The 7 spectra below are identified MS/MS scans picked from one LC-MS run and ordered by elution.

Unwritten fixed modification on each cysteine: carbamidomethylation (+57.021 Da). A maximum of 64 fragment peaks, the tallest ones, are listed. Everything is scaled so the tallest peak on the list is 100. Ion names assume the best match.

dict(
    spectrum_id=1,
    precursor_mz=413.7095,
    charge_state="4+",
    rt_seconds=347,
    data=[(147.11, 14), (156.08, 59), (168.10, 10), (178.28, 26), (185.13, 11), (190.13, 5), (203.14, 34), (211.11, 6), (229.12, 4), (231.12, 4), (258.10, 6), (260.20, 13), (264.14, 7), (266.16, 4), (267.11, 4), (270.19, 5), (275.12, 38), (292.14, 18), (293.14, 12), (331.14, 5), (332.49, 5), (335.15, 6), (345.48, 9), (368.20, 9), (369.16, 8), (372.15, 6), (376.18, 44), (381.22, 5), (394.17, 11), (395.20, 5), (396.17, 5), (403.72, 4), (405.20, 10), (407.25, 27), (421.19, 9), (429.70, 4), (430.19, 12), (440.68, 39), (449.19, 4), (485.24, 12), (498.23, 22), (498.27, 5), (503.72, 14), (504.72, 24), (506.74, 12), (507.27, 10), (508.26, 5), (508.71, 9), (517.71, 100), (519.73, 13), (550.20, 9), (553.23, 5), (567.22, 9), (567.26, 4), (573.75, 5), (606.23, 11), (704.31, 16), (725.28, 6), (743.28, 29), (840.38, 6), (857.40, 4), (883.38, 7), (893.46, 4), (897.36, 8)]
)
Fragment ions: 147.11: y(1), 270.19: b(2), 368.20: b(6)^2+, 395.20: b(7)-17^2+, 403.72: b(7)^2+, 407.25: b(3), 508.26: y(4), 573.75: y(10)^2+, 893.46: b(8)
Interpretation: RLHVNDASHNHHSK - 90%
Modified residues: none; Calculated monoisotopic mass: 1650.8087 Da; Order taken from the database: R1-L2, N5-D6, H9-N10, H11-S13

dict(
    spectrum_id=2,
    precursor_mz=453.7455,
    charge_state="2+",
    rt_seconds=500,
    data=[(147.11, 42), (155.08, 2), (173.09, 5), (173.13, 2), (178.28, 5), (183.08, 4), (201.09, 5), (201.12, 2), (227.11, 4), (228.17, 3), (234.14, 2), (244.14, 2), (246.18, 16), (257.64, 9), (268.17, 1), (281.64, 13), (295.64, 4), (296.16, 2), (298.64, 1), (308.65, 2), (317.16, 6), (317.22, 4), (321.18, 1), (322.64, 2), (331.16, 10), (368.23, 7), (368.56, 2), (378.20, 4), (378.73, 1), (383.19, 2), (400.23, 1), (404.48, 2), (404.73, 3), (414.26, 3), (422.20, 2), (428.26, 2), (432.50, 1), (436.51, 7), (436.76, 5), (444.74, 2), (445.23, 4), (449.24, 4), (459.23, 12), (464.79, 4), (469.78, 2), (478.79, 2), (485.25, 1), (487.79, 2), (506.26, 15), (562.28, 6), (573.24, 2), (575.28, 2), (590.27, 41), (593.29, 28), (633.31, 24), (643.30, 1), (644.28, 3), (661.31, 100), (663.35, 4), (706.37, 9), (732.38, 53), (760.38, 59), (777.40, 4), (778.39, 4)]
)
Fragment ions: 147.11: y(1), 227.11: b(2)-17, 228.17: y(2)-18, 244.14: b(2), 246.18: y(2), 295.64: b(5)^2+, 317.22: y(3), 322.64: b(6)-17^2+, 331.16: b(6)^2+, 444.74: prec-18^2+, 445.23: prec-17^2+, 459.23: b(4), 562.28: a(5), 573.24: b(5)-17, 590.27: b(5), 633.31: a(6), 643.30: b(6)-18, 644.28: b(6)-17, 661.31: b(6), 663.35: y(6), 732.38: a(7), 760.38: b(7)
Interpretation: SRTNMAVK - 99%
Modified residues: none; Calculated monoisotopic mass: 905.4753 Da; Order taken from the database: S1-R2, T3-N4
Looks chimeric with: EALSGAGSSK (2+), giving 201.09: b(2), 234.14: y(2), 321.18: y(3), 378.20: y(4), 449.24: y(5), 506.26: y(6), 593.29: y(7), 706.37: y(8)

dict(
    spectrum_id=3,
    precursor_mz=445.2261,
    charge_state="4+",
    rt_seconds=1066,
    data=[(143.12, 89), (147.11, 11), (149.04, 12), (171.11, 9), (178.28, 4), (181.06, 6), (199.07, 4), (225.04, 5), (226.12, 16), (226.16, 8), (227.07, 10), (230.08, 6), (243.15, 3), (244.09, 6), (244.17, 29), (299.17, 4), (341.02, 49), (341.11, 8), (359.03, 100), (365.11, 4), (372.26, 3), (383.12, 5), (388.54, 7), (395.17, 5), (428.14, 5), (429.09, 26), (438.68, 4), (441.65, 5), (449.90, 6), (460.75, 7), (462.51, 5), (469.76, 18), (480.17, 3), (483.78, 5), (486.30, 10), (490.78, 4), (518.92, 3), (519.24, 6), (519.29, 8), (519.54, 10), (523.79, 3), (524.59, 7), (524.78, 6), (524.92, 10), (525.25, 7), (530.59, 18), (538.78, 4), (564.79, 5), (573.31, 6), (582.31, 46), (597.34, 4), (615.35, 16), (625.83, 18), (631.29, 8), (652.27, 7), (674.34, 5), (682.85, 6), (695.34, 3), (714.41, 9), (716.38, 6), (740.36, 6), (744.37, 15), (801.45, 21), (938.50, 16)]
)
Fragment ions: 143.12: a(2), 147.11: y(1), 171.11: b(2), 226.12: internal PQ, 226.16: y(2)-18, 230.08: internal DN, 243.15: internal NK, 244.09: internal QD, 244.17: y(2), 299.17: b(3), 372.26: y(3), 388.54: y(10)^3+, 460.75: y(8)-18^2+, 469.76: y(8)^2+, 486.30: y(4), 524.78: y(9)-18^2+, 573.31: y(10)-18^2+, 582.31: y(10)^2+, 597.34: y(5)-18, 615.35: y(5), 625.83: y(11)^2+, 674.34: y(12)-17^2+, 682.85: y(12)^2+, 714.41: y(6), 740.36: y(13)^2+, 801.45: y(7), 938.50: y(8)
Interpretation: GIQDNSPQHSVENKPK - 99%
Modified residues: none; Calculated monoisotopic mass: 1776.8755 Da; Order taken from the database: G1-I2, P7-Q8

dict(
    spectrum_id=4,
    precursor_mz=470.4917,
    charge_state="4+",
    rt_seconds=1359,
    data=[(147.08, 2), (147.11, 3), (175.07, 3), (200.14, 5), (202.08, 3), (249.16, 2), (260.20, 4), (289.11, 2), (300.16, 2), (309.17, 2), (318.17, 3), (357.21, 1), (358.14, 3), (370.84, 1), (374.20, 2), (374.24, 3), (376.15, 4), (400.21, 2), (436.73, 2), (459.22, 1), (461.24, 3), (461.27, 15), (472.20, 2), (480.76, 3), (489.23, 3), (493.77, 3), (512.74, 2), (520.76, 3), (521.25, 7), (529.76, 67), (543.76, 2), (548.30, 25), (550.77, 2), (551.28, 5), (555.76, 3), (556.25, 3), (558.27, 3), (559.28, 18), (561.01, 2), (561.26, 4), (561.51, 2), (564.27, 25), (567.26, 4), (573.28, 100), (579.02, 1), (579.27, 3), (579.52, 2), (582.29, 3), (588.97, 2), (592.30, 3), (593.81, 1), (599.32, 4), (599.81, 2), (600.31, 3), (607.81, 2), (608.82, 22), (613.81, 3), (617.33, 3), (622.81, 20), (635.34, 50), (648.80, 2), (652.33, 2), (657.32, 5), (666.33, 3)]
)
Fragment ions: 147.08: internal SS-28, 147.11: y(1), 175.07: internal SS, 200.14: a(2), 202.08: internal NS, 260.20: y(2), 289.11: internal SSN, 309.17: y(6)-18^2+, 318.17: y(6)^2+, 357.21: y(3)-17, 374.24: y(3), 376.15: internal SSSN, 436.73: b(7)^2+, 461.27: y(4), 520.76: b(9)-18^2+, 521.25: b(9)-17^2+, 529.76: b(9)^2+, 548.30: y(5), 551.28: y(15)^3+, 564.27: b(10)-18^2+, 573.28: b(10)^2+, 588.97: y(16)^3+, 613.81: b(11)-18^2+, 617.33: y(6)-18, 622.81: b(11)^2+, 635.34: y(6), 657.32: b(12)-18^2+, 666.33: b(12)^2+
Interpretation: NIRNSMRADSVSSSNIK - 99%
Modified residues: none; Calculated monoisotopic mass: 1877.9378 Da; Order taken from the database: R3-R7, A8-D9

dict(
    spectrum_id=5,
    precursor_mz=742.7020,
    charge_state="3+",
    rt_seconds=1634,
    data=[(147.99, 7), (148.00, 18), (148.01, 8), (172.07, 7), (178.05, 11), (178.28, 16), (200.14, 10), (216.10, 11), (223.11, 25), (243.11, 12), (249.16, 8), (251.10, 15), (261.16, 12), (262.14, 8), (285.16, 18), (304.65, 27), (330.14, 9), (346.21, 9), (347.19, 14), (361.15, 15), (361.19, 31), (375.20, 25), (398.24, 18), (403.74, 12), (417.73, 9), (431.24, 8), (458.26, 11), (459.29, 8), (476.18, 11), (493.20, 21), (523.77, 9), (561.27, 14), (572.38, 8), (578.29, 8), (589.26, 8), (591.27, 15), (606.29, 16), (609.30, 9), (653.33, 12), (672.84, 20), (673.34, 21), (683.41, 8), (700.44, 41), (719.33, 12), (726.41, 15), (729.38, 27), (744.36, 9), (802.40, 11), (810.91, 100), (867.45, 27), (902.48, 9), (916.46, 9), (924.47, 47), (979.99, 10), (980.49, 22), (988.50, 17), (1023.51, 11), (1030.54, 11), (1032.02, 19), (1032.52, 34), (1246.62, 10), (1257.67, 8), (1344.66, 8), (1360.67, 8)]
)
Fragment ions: 216.10: internal SQ, 223.11: a(2), 243.11: internal QN, 251.10: b(2), 261.16: y(2), 330.14: internal SQN, 361.15: b(3)-18, 375.20: y(3), 476.18: b(4)-17, 493.20: b(4), 578.29: a(5), 589.26: b(5)-17, 591.27: y(5), 606.29: b(5), 672.84: y(11)^2+, 673.34: y(11)^2+ M+1, 719.33: y(6), 729.38: y(12)^2+, 802.40: y(13)-17^2+, 810.91: y(13)^2+, 867.45: y(14)^2+, 924.47: y(15)^2+, 979.99: y(16)-17^2+, 980.49: y(16)-17^2+ M+1, 988.50: y(16)^2+, 1023.51: y(17)-17^2+, 1032.02: y(17)^2+, 1032.52: y(17)^2+ M+1, 1344.66: y(11)
Interpretation: YSQNIYIQNRNIQTDNNK - 99%
Modified residues: none; Calculated monoisotopic mass: 2225.0825 Da; Order taken from the database: Q8-I12, T14-D15, N17-K18

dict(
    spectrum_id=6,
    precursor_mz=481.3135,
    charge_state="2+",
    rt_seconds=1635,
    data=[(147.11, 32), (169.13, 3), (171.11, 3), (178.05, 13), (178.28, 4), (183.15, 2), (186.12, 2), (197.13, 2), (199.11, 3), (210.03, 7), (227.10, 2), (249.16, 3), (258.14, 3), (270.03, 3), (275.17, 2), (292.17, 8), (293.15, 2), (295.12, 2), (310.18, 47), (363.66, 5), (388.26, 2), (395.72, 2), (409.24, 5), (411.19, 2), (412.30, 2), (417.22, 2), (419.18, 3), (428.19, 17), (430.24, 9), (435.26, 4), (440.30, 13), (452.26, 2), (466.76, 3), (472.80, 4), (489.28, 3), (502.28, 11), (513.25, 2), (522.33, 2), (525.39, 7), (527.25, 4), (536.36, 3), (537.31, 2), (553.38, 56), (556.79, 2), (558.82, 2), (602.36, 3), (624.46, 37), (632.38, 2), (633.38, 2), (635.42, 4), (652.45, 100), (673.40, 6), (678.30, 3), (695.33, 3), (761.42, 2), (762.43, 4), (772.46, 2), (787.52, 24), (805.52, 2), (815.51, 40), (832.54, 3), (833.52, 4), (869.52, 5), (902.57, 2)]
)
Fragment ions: 147.11: y(1), 171.11: internal AV, 292.17: y(2)-18, 293.15: y(2)-17, 310.18: y(2), 409.24: y(3), 412.30: a(4), 440.30: b(4), 472.80: prec-17^2+, 522.33: y(4), 525.39: a(5), 536.36: b(5)-17, 553.38: b(5), 624.46: a(6), 652.45: b(6), 787.52: a(7), 805.52: y(7), 815.51: b(7)
Interpretation: RAVILVYK - 99%
Modified residues: none; Calculated monoisotopic mass: 960.6120 Da; Order taken from the database: A2-I4

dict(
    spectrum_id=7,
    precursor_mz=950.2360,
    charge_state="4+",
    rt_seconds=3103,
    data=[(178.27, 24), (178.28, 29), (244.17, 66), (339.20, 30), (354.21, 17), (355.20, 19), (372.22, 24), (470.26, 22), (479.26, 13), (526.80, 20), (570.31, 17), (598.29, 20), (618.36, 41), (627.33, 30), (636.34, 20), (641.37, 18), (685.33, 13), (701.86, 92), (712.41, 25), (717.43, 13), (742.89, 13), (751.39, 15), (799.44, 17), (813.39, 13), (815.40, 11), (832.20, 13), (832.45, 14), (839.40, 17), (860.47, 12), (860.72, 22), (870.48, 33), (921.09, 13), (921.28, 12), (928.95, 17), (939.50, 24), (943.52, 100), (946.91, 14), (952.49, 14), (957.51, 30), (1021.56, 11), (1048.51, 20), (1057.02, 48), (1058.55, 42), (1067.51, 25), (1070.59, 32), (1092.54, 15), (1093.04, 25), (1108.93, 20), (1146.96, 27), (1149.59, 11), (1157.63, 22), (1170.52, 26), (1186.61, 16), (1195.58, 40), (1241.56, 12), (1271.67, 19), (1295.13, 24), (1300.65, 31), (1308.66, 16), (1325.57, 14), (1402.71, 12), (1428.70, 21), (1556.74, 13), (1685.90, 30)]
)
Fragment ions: 244.17: y(2), 339.20: internal PLQ, 354.21: y(3)-18, 355.20: y(3)-17, 372.22: y(3), 470.26: b(11)-18^2+, 479.26: b(11)^2+, 526.80: b(12)-18^2+, 570.31: b(13)-18^2+, 618.36: y(5), 627.33: b(14)-18^2+, 636.34: b(14)^2+, 641.37: b(7), 685.33: internal PLQSMQ, 701.86: b(15)^2+, 712.41: b(8), 717.43: y(6), 742.89: b(16)-17^2+, 751.39: b(16)^2+, 799.44: b(9), 870.48: b(10), 939.50: b(11)-18, 943.52: y(8), 957.51: b(11), 1048.51: y(18)-17^2+, 1057.02: y(18)^2+, 1058.55: y(9), 1070.59: b(12), 1092.54: y(19)^2+, 1093.04: y(19)^2+ M+1, 1157.63: b(13), 1186.61: y(10), 1271.67: b(14), 1300.65: y(11), 1402.71: b(15), 1428.70: y(12), 1685.90: b(18)
Interpretation: TAAARVAASASLSNMVLAPLQSMQQNQDPEVFVQPK - 99%
Modified residues: none; Calculated monoisotopic mass: 3796.9240 Da; Order taken from the database: T1-A7, P19-Q24, P29-E30, F32-V33, P35-K36

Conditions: Species listed for the study: Homo sapiens and Mus musculus. The protease used was trypsin. The measurements used Orbitrap Fusion Lumos as the mass spectrometer and HCD for fragmentation.